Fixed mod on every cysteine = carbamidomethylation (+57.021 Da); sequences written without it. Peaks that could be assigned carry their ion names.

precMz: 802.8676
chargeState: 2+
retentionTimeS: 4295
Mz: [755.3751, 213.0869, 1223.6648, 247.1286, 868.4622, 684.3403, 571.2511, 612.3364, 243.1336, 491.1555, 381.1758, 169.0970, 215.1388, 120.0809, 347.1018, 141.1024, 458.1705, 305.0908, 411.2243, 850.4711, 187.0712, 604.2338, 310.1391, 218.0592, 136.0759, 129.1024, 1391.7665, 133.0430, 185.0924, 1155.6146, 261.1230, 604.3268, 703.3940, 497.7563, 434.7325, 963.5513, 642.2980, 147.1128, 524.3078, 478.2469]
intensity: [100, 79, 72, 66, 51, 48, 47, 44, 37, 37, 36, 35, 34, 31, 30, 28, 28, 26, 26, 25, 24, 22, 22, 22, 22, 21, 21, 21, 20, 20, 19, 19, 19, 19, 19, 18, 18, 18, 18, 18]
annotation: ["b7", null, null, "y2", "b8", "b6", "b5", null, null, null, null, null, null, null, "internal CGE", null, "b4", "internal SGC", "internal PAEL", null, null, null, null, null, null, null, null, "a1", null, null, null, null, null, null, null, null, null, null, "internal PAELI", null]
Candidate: CPAELIAISGCGELD, probability 0.90
Molecular formula: C66H109N17O25S2
Monoisotopic mass: 1603.7222 Da
Bonds covered: 6 of 14
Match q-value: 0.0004

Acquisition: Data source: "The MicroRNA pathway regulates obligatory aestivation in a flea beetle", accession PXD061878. The sample material stems from Psylliodes chrysocephalus. Conditions of this sample: material: whole body, adult females (pool of 4). Digested with trypsin. How were the spectra acquired? On Q Exactive, using HCD.